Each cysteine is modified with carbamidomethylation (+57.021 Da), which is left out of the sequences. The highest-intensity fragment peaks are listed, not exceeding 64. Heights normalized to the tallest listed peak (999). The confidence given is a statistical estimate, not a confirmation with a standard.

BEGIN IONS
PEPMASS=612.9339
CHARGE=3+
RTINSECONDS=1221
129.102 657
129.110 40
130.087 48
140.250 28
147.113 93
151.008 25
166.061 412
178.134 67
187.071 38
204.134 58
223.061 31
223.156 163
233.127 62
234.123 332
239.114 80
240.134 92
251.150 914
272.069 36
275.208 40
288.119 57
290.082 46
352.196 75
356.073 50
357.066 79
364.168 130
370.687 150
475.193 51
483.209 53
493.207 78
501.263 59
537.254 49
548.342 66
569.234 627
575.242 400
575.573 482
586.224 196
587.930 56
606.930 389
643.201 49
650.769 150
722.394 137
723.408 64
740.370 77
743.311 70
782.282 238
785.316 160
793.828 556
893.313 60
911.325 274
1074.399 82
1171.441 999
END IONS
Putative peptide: IHTGEKPYECEECGK (0.80); else IHTGEKPYQ[Deamidated]CEECGK (0.10)
Different peptides fit this precursor.
Observed mass: 1835.780 Da
Labelled peaks (top candidate):
y1	147.113
y2	204.134
y3	364.168
y4	493.207
y6	782.282
y7	911.325
y8	1074.399
y9	1171.441
y9²⁺	586.224
y12²⁺	743.311
y13²⁺	793.828
y14³⁺	575.242
b2	251.150
b3	352.196
y1-H2O	129.102
y1-NH3	130.087
y4-H2O	475.193
y7-H2O	893.313
y13-NH3²⁺	785.316
a2	223.156
parent-H2O³⁺	606.930
internal GE	187.071
internal HT	239.114
internal EC-H2O	272.069
internal TGE	288.119
internal EC	290.082
y14³⁺ isotope	575.573

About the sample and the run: The sample was sourced from Homo sapiens. The sample: strain: U2OS; treatment: untreated; time: 0 h; extract: His10-SUMO-2 conjugate purification (denaturing). Proteins were subjected to digestion with trypsin. Fragmentation by HCD.